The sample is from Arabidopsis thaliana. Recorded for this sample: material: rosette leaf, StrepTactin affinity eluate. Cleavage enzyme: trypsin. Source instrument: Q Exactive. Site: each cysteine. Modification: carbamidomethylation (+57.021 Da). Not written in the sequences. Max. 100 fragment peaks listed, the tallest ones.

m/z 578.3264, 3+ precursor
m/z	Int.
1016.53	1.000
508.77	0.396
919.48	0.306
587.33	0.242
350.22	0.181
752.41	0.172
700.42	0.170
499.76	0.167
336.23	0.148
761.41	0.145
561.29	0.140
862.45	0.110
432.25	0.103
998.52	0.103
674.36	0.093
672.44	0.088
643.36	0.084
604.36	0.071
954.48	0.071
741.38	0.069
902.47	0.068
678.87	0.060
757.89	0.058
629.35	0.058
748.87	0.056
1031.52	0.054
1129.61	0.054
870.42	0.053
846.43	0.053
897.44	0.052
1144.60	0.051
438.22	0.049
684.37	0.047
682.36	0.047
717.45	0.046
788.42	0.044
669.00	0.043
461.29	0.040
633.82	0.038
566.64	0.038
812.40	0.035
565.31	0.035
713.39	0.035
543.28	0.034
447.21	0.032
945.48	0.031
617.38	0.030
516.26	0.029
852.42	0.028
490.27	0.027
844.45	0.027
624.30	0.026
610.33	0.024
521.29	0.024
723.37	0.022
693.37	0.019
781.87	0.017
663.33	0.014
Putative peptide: QKLPHLPGTSIEGVEK - near certain
Chemical formula: C77H129N21O24
Error: +3.1 ppm
Matched intensity: 60%
Peak assignments: 350.22 b6-H2O++, 432.25 y4, 499.76 y10-H2O++, 508.77 y10++, 543.28 y5-H2O, 561.29 y5, 565.31 y11++, 587.33 b5-NH3, 604.36 b5, 682.36 y13++, 717.45 b6, 761.41 y7, 844.45 y8-H2O, 862.45 y8, 919.48 y9, 998.52 y10-H2O, 1016.53 y10, 1129.61 y11